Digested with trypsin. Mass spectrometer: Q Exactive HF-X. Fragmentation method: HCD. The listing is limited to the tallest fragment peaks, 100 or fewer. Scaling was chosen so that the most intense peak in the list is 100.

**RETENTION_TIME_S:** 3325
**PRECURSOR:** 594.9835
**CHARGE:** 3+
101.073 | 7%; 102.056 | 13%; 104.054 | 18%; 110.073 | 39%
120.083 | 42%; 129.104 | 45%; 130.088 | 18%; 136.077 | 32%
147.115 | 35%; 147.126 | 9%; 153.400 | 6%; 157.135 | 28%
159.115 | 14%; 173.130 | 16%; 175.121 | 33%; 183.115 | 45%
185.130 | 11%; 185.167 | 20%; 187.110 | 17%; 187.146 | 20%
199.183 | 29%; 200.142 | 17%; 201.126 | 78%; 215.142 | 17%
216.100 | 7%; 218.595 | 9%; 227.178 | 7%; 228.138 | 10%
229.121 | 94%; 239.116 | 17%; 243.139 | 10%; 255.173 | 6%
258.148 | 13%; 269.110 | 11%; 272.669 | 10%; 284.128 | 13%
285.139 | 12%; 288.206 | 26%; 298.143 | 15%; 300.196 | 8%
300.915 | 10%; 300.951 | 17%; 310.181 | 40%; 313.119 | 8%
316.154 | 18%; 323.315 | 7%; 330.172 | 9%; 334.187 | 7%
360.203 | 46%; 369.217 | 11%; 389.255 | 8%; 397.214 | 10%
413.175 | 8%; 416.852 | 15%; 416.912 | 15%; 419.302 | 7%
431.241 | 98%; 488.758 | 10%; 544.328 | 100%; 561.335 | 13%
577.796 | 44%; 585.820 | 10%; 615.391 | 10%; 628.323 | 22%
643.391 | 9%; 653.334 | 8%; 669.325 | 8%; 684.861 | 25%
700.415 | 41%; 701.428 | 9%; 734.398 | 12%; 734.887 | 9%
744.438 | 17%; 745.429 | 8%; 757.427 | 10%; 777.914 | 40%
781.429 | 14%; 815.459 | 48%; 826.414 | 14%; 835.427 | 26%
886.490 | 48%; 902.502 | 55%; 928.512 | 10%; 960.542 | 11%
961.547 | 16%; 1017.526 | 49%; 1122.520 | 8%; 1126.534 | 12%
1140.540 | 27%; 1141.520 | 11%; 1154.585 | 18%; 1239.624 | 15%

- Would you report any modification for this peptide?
  No, nothing to report.

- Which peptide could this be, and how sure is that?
  LDSVLTHMADGVLAANR
ID confidence: 0.99

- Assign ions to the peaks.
  imm. M at 104.054, imm. H at 110.073, int(LA-CO) at 157.135, int(SV-CO) at 159.115, y1 at 175.121, int(LA) at 185.130, int(SV) at 187.110, int(LT-CO) at 187.146, a2 at 201.126, int(LT) at 215.142, b2 at 229.121, int(TH) at 239.116, int(HM) at 269.110, y5^2+ at 272.669, b3-H2O at 298.143, int(SVL) at 300.196, b3 at 316.154, y3 at 360.203, b4-H2O at 397.214, y4 at 431.241, y5 at 544.328, y11^2+ at 577.796, y12^2+ at 628.323, y6 at 643.391, y13^2+ at 684.861, y7 at 700.415, y14^2+ at 734.398, y15^2+ at 777.914, y16-H2O^2+ at 826.414, y16^2+ at 835.427, y9 at 886.490, y10 at 1017.526, b11 at 1140.540, y11 at 1154.585, b12 at 1239.624

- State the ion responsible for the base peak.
  At m/z 544.328 the ion is y5, which denotes the last 5 residues (LAANR), charge 1+.

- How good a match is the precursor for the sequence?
  The theoretical value, m/z 594.9771, yields a relative error of +10.8 ppm.

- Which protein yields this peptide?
  histidine kinase (walK, A0AB35G1M1, Leuconostoc gelidum), residues 266 to 282 (not unique: other genes encoding it, 1).